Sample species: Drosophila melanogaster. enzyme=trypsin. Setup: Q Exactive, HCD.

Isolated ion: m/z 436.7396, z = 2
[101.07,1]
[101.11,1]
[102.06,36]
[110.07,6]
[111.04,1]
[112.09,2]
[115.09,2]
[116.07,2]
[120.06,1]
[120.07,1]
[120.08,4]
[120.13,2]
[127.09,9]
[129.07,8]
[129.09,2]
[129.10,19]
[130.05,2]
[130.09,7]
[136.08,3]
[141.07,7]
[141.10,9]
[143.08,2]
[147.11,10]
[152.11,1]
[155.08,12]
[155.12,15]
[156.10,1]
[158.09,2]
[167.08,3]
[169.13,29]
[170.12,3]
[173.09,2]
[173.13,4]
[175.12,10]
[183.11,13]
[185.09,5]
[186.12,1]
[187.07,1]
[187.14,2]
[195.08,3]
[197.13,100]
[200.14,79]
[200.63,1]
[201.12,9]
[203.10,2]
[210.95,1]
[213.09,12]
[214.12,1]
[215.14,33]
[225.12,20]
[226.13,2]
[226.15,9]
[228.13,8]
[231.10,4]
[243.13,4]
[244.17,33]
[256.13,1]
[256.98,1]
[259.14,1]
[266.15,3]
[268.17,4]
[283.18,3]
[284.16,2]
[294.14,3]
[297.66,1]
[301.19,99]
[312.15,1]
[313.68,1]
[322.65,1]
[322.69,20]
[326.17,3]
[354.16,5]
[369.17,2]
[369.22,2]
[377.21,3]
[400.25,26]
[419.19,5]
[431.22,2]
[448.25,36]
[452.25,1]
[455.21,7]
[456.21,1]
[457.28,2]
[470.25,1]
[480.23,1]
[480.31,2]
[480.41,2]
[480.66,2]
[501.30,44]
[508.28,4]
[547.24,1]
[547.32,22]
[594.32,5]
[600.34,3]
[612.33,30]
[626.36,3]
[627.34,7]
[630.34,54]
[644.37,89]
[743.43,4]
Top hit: ELETVGPK
Assignment confidence: 99%
Monoisotopic mass: 871.4651 Da
Error: -0.5 ppm
Bond coverage: 7 of 7
Protein's organism: Drosophila melanogaster
Precursor neutral mass: 871.465 Da
Peaks accounted for: 147.11 is y1, 244.17 is y2, 301.19 is y3, 400.25 is y4, 200.63 is y4++, 501.30 is y5, 630.34 is y6, 743.43 is y7, 243.13 is b2, 129.10 is y1-H2O, 130.09 is y1-NH3, 226.15 is y2-H2O, 283.18 is y3-H2O, 284.16 is y3-NH3, 612.33 is y6-H2O, 225.12 is b2-H2O, 354.16 is b3-H2O, 455.21 is b4-H2O, 102.06 is a1, 215.14 is a2, 101.11 is K immonium